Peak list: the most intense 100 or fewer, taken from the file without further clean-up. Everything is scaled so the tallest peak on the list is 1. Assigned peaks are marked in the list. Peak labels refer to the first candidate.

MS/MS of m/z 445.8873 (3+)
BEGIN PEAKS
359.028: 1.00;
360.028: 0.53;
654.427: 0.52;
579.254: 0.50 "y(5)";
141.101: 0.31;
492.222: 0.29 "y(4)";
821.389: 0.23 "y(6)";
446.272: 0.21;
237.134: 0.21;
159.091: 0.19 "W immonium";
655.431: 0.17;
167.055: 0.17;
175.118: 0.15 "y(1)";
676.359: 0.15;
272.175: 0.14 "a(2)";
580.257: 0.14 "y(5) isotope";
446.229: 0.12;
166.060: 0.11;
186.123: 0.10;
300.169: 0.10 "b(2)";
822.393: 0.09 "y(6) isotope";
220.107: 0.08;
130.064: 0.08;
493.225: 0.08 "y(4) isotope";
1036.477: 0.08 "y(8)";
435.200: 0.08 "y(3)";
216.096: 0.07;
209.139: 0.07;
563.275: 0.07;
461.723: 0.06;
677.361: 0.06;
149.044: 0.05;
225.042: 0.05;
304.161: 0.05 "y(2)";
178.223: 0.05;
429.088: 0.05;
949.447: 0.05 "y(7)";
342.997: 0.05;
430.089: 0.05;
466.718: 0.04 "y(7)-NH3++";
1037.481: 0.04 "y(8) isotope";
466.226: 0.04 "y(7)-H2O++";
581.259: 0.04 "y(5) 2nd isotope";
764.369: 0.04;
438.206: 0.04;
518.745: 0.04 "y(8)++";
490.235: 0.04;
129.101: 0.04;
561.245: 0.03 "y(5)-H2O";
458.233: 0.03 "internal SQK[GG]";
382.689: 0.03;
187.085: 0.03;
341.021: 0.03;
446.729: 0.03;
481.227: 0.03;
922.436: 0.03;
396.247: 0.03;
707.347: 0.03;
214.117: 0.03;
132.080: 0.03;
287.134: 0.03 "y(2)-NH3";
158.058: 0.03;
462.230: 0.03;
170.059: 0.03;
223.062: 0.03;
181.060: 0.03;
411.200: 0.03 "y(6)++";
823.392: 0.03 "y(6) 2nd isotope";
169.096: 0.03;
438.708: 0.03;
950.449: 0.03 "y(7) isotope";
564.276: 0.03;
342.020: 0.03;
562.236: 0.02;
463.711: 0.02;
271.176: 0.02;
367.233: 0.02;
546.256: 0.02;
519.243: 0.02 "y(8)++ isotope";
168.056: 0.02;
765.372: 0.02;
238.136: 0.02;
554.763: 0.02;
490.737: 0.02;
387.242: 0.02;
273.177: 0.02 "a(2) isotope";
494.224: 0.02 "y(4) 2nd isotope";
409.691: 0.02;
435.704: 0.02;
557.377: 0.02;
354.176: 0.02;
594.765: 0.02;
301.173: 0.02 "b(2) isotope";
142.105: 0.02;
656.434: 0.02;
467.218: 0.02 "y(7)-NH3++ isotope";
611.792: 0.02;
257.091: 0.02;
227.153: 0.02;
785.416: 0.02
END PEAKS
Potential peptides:
- IWSQK[GG]SGMER (prob. 99%)
Mods: a diglycine remnant of ubiquitin on K5
Molecular formula: C56H90N18O18S
Theoretical neutral mass: 1334.6401 Da
Precursor mass error: -0.0 ppm
Matched intensity: 32%
Bonds covered: 8 of 9
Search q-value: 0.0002
From protein: 4-trimethylaminobutyraldehyde dehydrogenase (ALDH9A1, P49189)
Observed mass: 1334.640 Da

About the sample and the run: Sample origin: Homo sapiens. Sample conditions: strain: HEK293T; material: cells; genotype: mysterin RZ finger mutant (H4509A) overexpression; extract: K-ε-GG ubiquitin remnant peptide enrichment. Digest: trypsin. Fragment spectra were generated by HCD and measured on Orbitrap Fusion Lumos.